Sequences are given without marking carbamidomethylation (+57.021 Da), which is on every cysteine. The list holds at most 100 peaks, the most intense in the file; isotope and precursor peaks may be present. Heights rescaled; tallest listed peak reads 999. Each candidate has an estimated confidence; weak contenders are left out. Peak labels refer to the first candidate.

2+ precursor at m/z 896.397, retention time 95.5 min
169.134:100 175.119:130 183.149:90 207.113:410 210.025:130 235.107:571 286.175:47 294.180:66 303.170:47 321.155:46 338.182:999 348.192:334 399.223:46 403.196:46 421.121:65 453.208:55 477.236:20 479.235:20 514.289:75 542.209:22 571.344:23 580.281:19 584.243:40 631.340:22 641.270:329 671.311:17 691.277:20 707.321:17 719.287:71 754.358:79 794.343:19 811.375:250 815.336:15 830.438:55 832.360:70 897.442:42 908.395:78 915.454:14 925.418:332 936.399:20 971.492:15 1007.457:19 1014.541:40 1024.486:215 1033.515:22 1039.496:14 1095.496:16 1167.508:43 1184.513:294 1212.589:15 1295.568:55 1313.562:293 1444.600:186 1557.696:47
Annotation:
| m/z | ion |
|---|---|
| 175.119 | y_1 |
| 338.182 | y_2 |
| 453.208 | y_3 |
| 584.243 | y_4 |
| 641.270 | y_5 |
| 754.358 | y_6 |
| 811.375 | y_7 |
| 925.418 | y_8 |
| 1024.486 | y_9 |
| 1184.513 | y_10 |
| 1313.562 | y_11 |
| 1444.600 | y_12 |
| 1557.696 | y_13 |
| 235.107 | b_2 |
| 348.192 | b_3 |
| 479.235 | b_4 |
| 321.155 | y_2-NH3 |
| 794.343 | y_7-NH3 |
| 908.395 | y_8-NH3 |
| 1007.457 | y_9-NH3 |
| 207.113 | a_2 |
| 421.121 | MEC internal |
Likeliest peptide: AYLMECVNGIGMDYR - very high
Mods: only the fixed ones | Monoisotopic mass: 1790.7790 Da | Intensity explained: 79% | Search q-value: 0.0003 | Observed mass: 1790.779 Da | Residues whose order the peaks leave open: A1-Y2

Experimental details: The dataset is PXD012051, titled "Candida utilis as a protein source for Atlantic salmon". Material from Salmo salar was analysed. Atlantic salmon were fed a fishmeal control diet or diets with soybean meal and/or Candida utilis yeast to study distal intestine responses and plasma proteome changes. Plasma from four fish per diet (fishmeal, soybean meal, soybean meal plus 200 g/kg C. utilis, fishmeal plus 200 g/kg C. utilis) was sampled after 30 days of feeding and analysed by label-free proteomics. Recorded for this sample: material: blood plasma. The proteins underwent trypsin digestion. Measurements were performed with Q Exactive as the instrument.